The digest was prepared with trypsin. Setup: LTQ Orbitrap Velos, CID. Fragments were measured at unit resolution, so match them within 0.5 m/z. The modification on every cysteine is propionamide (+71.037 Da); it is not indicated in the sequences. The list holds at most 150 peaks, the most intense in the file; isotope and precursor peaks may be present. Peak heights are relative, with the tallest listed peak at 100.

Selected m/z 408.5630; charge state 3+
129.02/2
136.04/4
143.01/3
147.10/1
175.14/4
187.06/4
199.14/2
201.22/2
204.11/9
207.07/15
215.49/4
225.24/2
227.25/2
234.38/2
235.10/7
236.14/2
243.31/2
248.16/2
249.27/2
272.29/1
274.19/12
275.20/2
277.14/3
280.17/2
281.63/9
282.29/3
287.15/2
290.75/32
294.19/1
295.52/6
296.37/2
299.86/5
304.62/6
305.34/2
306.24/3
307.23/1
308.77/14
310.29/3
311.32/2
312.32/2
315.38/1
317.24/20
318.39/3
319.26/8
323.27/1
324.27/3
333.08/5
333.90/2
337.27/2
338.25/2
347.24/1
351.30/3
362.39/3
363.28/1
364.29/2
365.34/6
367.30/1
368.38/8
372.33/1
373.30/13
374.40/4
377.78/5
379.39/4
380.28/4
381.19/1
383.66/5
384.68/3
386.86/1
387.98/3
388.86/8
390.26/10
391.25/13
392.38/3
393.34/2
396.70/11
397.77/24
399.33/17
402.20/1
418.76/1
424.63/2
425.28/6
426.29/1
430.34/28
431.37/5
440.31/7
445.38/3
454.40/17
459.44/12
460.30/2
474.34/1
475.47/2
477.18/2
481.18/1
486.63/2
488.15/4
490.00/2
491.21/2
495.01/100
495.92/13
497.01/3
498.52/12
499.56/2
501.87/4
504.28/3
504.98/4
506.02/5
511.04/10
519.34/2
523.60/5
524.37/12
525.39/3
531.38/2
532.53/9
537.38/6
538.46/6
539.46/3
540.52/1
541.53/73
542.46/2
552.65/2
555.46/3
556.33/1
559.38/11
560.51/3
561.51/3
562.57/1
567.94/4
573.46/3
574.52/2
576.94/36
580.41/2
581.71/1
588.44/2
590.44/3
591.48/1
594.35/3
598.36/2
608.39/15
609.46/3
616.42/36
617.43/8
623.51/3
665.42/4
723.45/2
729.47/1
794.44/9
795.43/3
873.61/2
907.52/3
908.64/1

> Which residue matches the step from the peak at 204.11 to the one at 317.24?
Taking the difference yields 113.13, in agreement with leucine or isoleucine (L/I), residue mass 113.08.

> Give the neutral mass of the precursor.
The value is 1222.667 Da, the product of (m/z − 1.00728) and 3.

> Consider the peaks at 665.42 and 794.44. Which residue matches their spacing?
Delta = 129.02; match: glutamate (E) (residue mass 129.04).

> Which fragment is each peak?
204.11 y2, 248.16 b6(2+), 308.77 y6(2+), 317.24 y3, 351.30 b4, 388.86 b9-18(2+), 390.26 b5-18, 397.77 b9(2+), 430.34 y4, 431.37 y4 iso1, 454.40 b10(2+), 511.04 b11(2+), 532.53 y11-18(2+), 541.53 y11(2+), 559.38 y5, 560.51 y5 iso1, 576.94 y12(2+), 608.39 b7, 609.46 b7 iso1, 616.42 y6, 617.43 y6 iso1, 665.42 b8, 794.44 b9, 795.43 b9 iso1, 907.52 b10, 908.64 b10 iso1

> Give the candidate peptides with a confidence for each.
AAAHGSLGELLGK
Confidence: 0.99

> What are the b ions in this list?
b4, b6, b7, b8, b9, b10 and b11.